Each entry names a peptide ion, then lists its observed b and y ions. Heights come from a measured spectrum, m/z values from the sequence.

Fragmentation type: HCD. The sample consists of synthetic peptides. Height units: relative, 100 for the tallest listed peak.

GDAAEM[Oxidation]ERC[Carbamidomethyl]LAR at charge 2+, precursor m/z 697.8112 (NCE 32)
173.056 (5) (b(2))
175.119 (41) (y(1))
244.093 (20) (b(3))
246.156 (7) (y(2))
315.130 (11) (b(4))
359.240 (5) (y(3))
402.711 (5) (y(6)++)
444.173 (5) (b(5))
476.229 (14) (y(7)++)
519.271 (11) (y(4))
611.787 (100) (y(10)++)
675.372 (5) (y(5))
1220.503 (7) (b(11))

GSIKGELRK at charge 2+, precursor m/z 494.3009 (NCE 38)
145.061 (5) (b(2))
147.113 (22) (y(1))
258.145 (8) (b(3))
301.685 (4) (y(5)++)
303.214 (2) (y(2))
365.732 (14) (y(6)++)
416.298 (19) (y(3))
421.248 (3) (b(8)++)
465.790 (2) (y(8)++)
545.341 (5) (y(4))
602.362 (100) (y(5))
730.457 (46) (y(6))
843.541 (5) (y(7))

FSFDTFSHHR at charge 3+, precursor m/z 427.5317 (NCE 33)
175.119 (76) (y(1))
225.122 (12) (y(3)++)
235.108 (75) (b(2))
268.638 (13) (y(4)++)
312.178 (63) (y(2))
342.172 (24) (y(5)++)
392.696 (49) (y(6)++)
449.237 (46) (y(3))
450.210 (44) (y(7)++)
497.203 (1) (b(4))
523.744 (27) (y(8)++)
536.269 (100) (y(4))
567.260 (23) (y(9)++)
598.251 (2) (b(5))
683.337 (49) (y(5))
784.385 (43) (y(6))
899.412 (51) (y(7))

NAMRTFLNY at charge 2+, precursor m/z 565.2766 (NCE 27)
182.081 (57) (y(1))
186.087 (23) (b(2))
296.124 (42) (y(2))
317.128 (5) (b(3))
361.176 (4) (b(6)++)
409.208 (8) (y(3))
417.718 (6) (b(7)++)
473.229 (9) (b(4))
474.740 (6) (b(8)++)
556.277 (5) (y(4))
574.277 (7) (b(5))
721.345 (42) (b(6))
813.425 (12) (y(6))
834.429 (100) (b(7))
944.466 (34) (y(7))
948.472 (56) (b(8))
1015.503 (4) (y(8))

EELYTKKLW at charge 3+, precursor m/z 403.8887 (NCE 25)
205.097 (8) (y(1))
287.689 (1) (y(4)++)
318.181 (2) (y(2))
338.213 (27) (y(5)++)
419.745 (100) (y(6)++)
446.276 (5) (y(3))
476.287 (56) (y(7)++)
503.284 (3) (b(8)++)
540.808 (8) (y(8)++)
574.371 (8) (y(4))
675.419 (14) (y(5))
838.482 (3) (y(6))

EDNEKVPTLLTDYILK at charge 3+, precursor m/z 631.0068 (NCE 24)
147.113 (5) (y(1))
187.144 (2) (y(3)++)
245.077 (6) (b(2))
260.197 (7) (y(2))
359.120 (1) (b(3))
373.281 (3) (y(3))
376.713 (7) (y(6)++)
406.693 (2) (b(7)++)
433.255 (19) (y(7)++)
457.217 (4) (b(8)++)
488.162 (3) (b(4))
489.797 (4) (y(8)++)
513.759 (9) (b(9)++)
536.344 (10) (y(4))
570.301 (5) (b(10)++)
588.847 (23) (y(10)++)
616.257 (3) (b(5))
620.825 (1) (b(11)++)
638.382 (1) (y(11)++)
651.371 (23) (y(5))
678.338 (1) (b(12)++)
702.429 (4) (y(12)++)
715.326 (16) (b(6))
752.419 (100) (y(6))
766.950 (2) (y(13)++)
823.972 (9) (y(14)++)
865.503 (56) (y(7))
881.485 (3) (y(15)++)
913.426 (13) (b(8))
978.587 (14) (y(8))
1026.510 (16) (b(9))
1079.635 (5) (y(9))
1139.594 (2) (b(10))
1176.688 (5) (y(10))

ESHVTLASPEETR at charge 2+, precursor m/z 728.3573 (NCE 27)
175.119 (3) (y(1))
276.167 (9) (y(2))
354.141 (43) (b(3))
405.209 (2) (y(3))
453.209 (41) (b(4))
554.257 (13) (b(5))
620.320 (42) (y(11)++)
631.305 (22) (y(5))
663.836 (7) (y(12)++)
667.341 (13) (b(6))
718.337 (39) (y(6))
738.378 (17) (b(7))
789.374 (49) (y(7))
825.410 (7) (b(8))
902.458 (27) (y(8))
1003.505 (100) (y(9))
1102.574 (26) (y(10))
1180.548 (3) (b(11))
1239.633 (1) (y(11))